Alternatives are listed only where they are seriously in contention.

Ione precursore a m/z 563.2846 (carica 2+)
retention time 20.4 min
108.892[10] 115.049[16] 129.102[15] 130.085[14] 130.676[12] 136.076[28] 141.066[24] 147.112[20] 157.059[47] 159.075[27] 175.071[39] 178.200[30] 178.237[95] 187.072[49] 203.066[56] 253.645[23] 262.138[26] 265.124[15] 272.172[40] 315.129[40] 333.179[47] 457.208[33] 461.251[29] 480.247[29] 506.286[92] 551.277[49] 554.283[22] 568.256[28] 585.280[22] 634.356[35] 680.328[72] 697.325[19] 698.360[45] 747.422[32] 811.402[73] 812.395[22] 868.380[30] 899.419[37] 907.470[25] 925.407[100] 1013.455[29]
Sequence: GEQLIQM[Oxidation]YK
Certainty: 99%
Modifications: oxidation on M7
Molecular formula: C49H80N12O16S
Source protein: Uncharacterized protein (I4F81_005393, A0ACC3BYP7)
Residues the ladder does not order: G1-E2, M7-Y8
Assignments:
mz,ion
147.112,y1
457.208,y3
585.280,y4
698.360,y5
187.072,b2
315.129,b3
129.102,y1-H2O
130.085,y1-NH3
634.356,y5-CH4SO
159.075,a2
554.283,precursor-H2O 2+
136.076,imm(Y)

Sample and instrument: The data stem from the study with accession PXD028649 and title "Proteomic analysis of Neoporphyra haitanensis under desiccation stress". Sample source (organism): Pyropia haitanensis. Recorded for this sample: material: thalli; treatment: desiccation to 5% relative water content. The protein sample was treated with trypsin for digestion. The peptide ions were fragmented by HCD; the mass spectrometer was Orbitrap Fusion Lumos.